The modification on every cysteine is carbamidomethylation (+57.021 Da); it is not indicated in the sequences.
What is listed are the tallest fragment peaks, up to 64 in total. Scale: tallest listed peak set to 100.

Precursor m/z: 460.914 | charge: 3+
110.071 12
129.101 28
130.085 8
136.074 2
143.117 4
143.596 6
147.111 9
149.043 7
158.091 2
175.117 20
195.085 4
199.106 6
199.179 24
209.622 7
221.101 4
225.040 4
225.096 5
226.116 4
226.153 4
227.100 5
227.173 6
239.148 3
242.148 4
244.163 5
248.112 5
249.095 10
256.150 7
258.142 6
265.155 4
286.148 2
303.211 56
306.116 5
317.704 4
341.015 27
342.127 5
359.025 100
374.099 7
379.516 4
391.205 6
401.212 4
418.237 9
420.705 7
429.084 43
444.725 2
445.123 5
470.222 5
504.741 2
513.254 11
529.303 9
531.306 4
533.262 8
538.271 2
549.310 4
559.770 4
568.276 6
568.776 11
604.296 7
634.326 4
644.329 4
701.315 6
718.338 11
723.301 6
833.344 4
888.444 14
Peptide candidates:
- LLQHGINADDKR with an M+1 precursor [very likely]
Mods: none
Matched intensity: 37%
Protein: Importin-9 (IPO9, Q96P70)
Position in protein: 866-877
Taxon: Homo sapiens
Peak labels:
110.071 12 immonium H
129.101 28 unassigned
130.085 8 unassigned
136.074 2 unassigned
143.117 4 unassigned
143.596 6 y2-NH3++
147.111 9 unassigned
149.043 7 unassigned
158.091 2 y1-NH3
175.117 20 y1
195.085 4 unassigned
199.106 6 unassigned
199.179 24 a2
209.622 7 y3++
221.101 4 unassigned
225.040 4 unassigned
225.096 5 unassigned
226.116 4 unassigned
226.153 4 unassigned
227.100 5 unassigned
227.173 6 b2
239.148 3 unassigned
242.148 4 unassigned
244.163 5 unassigned
248.112 5 unassigned
249.095 10 unassigned
256.150 7 unassigned
258.142 6 unassigned
265.155 4 unassigned
286.148 2 unassigned
303.211 56 y2
306.116 5 unassigned
317.704 4 unassigned
341.015 27 unassigned
342.127 5 unassigned
359.025 100 unassigned
374.099 7 unassigned
379.516 4 unassigned
391.205 6 unassigned
401.212 4 y3-NH3
418.237 9 y3
420.705 7 unassigned
429.084 43 unassigned
444.725 2 y8++
445.123 5 unassigned
470.222 5 unassigned
504.741 2 y9-NH3++
513.254 11 y9++
529.303 9 unassigned
531.306 4 unassigned
533.262 8 y4
538.271 2 unassigned
549.310 4 b5
559.770 4 unassigned
568.276 6 y10-H2O++
568.776 11 y10-H2O++ 13C
604.296 7 y5
634.326 4 unassigned
644.329 4 unassigned
701.315 6 y6-NH3
718.338 11 y6
723.301 6 unassigned
833.344 4 unassigned
888.444 14 y8

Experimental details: The sample comes from Homo sapiens. Cleaved with trypsin. Method used for fragmentation: HCD.